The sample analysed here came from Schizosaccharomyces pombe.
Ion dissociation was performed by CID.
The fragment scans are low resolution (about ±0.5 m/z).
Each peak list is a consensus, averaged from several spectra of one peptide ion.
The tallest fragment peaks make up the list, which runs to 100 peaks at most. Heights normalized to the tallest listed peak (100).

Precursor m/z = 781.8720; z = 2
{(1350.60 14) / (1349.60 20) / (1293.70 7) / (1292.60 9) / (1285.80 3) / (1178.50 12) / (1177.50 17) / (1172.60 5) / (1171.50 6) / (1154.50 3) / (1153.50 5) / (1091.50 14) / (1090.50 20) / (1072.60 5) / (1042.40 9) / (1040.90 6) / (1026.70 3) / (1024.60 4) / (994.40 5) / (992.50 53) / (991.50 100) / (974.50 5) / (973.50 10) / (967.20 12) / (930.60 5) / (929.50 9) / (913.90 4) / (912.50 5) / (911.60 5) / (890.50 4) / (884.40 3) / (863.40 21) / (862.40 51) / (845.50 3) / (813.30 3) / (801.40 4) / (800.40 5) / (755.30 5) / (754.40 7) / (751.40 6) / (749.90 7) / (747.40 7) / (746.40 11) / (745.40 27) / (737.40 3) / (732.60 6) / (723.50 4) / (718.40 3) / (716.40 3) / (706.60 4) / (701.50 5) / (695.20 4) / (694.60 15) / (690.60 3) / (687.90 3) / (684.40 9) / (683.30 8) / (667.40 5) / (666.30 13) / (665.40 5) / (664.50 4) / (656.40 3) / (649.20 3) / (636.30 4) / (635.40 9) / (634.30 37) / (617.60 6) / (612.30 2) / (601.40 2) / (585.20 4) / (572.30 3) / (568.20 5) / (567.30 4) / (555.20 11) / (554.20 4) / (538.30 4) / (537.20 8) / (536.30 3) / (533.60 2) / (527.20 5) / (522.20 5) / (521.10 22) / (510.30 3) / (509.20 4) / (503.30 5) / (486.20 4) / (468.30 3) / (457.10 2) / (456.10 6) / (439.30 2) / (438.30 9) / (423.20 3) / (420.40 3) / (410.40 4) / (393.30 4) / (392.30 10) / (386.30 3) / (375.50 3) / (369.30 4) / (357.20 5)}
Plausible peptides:
#1 VNGDSVEVEIENMK, 99%
Mods: none; Formula: C64H107N17O26S; Backbone bonds with an ion: 10 of 13; Protein: Dihydrolipoyl dehydrogenase, mitochondrial (dld1, O00087); Position in protein: 286-299; Order taken from the database: V1-N2, N12-K14
Matched peaks: 991.50 [y8]; 992.50 [y8 M+1]; 862.40 [y7]; 634.30 [y5]; 745.40 [y6-H2O]; 521.10 [y4]; 863.40 [y7 M+1]; 1090.50 [y9]; 1349.60 [y12]; 1177.50 [y10]; 1350.60 [y12 M+1]; 1091.50 [y9 M+1]; 666.30 [y12-H2O++]; 1178.50 [y10 M+1]; 746.40 [y6-H2O M+1]; 555.20 [b6-NH3]; 392.30 [y3]; 973.50 [y8-H2O]; 635.40 [y5 M+1]; 1042.40 [b10]; 1292.60 [y11]; 929.50 [b9]; 683.30 [b7-H2O]; 1293.70 [y11 M+1]; 1171.50 [b11]; 456.10 [b5-NH3]; 1172.60 [b11 M+1]; 930.60 [b9 M+1]; 1072.60 [y9-H2O]; 1153.50 [b11-H2O]; 800.40 [b8]; 522.20 [y4 M+1]; 554.20 [b6-H2O]; 572.30 [b6]; 457.10 [b5-NH3 M+1]